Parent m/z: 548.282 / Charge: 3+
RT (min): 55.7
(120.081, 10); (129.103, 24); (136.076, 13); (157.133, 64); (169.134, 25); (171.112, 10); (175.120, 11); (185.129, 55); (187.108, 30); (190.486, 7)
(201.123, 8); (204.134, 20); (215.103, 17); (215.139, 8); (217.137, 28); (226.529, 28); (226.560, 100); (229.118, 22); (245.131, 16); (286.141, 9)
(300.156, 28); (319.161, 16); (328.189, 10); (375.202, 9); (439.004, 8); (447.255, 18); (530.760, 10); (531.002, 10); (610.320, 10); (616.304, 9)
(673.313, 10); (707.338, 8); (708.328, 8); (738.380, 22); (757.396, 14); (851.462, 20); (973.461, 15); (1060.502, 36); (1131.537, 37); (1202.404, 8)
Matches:
- IALDVASSEFYKDGK (almost certain, 99%)
Elemental formula: C74H115N17O25; Share of listed intensity explained: 60%; Bonds covered: 10 of 14; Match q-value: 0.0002; Precursor neutral mass: 1641.824 Da; Order taken from the database: I1-A2, D4-V5, E9-F10, G14-K15
Assigned peaks: 157.13 (a2) | 185.13 (b2) | 1131.54 (y10) | 1060.50 (y9) | 187.11 (y2-NH3) | 300.16 (int. ALD) | 129.10 (y1-H2O) | 229.12 (int. LD) | 204.13 (y2) | 447.26 (y4) | 215.10 (int. DV) | 319.16 (y3) | 973.46 (y8) | 757.40 (b8) | 136.08 (Y immonium) | 530.76 (y9++) | 673.31 (y12++) | 171.11 (int. VA) | 120.08 (F immonium) | 328.19 (int. LDV) | 610.32 (y5) | 286.14 (int. DVA) | 201.12 (int. LD-CO)

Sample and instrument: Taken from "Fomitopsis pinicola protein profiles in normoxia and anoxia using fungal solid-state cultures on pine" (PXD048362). The sample derives from Fomitopsis pinicola. enzyme=trypsin. Acquisition was done on Orbitrap Exploris 480.